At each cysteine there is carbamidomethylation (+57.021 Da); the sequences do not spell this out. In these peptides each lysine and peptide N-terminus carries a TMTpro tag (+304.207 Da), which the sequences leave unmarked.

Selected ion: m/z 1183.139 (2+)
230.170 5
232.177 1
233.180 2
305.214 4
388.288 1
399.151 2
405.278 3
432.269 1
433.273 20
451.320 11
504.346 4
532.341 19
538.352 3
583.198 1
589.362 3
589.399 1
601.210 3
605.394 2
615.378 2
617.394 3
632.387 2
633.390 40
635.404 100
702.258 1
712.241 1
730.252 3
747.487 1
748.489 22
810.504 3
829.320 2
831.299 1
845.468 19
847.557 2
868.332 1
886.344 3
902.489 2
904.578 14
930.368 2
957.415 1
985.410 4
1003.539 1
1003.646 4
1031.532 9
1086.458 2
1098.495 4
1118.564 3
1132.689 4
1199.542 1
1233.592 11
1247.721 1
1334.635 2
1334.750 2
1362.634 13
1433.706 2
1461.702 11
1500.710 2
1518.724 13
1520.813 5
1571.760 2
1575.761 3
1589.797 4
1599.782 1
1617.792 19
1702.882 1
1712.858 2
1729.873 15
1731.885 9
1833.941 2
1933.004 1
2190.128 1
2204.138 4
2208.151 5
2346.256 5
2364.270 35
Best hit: QVTPDGESDEVGVIPSK
ID confidence: firm, 99%
Modified residues: only the fixed ones | Molecular formula: C90[13C]14H171N21[15N]4O36 | Theoretical neutral mass: 2364.2670 Da | Explained intensity: 75% | Bonds covered: 15 of 16 | Precursor neutral mass: 2364.263 Da
Ion assignments: 451.32 -> y1 | 538.35 -> y2 | 635.40 -> y3 | 748.49 -> y4 | 847.56 -> y5 | 904.58 -> y6 | 1003.65 -> y7 | 1132.69 -> y8 | 1247.72 -> y9 | 1334.75 -> y10 | 1520.81 -> y12 | 1833.94 -> y15 | 1933.00 -> y16 | 433.27 -> b1 | 532.34 -> b2 | 633.39 -> b3 | 845.47 -> b5 | 902.49 -> b6 | 1031.53 -> b7 | 1118.56 -> b8 | 1233.59 -> b9 | 1362.63 -> b10 | 1461.70 -> b11 | 1518.72 -> b12 | 1617.79 -> b13 | 617.39 -> y3-H2O | 615.38 -> b3-H2O | 1500.71 -> b12-H2O | 1599.78 -> b13-H2O | 1712.86 -> b14-H2O | 405.28 -> a1 | 504.35 -> a2 | 605.39 -> a3 | 1003.54 -> a7 | 1334.64 -> a10 | 1433.71 -> a11 | 1589.80 -> a13 | 399.15 -> internal PDGE | 601.21 -> internal PDGESD | 305.21 -> intact tag

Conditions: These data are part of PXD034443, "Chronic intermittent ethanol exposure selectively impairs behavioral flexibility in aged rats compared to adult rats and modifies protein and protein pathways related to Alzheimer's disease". The sample material stems from Rattus norvegicus. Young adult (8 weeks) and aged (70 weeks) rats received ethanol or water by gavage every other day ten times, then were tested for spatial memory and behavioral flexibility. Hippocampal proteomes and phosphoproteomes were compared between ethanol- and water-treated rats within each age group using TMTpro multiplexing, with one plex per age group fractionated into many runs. Experimental condition: material: hippocampus; time: young adult (8 weeks old at start); tmt mix: ethanol gavage and water gavage rats; fraction: 16. The digesting enzyme was trypsin. Run on Q Exactive HF.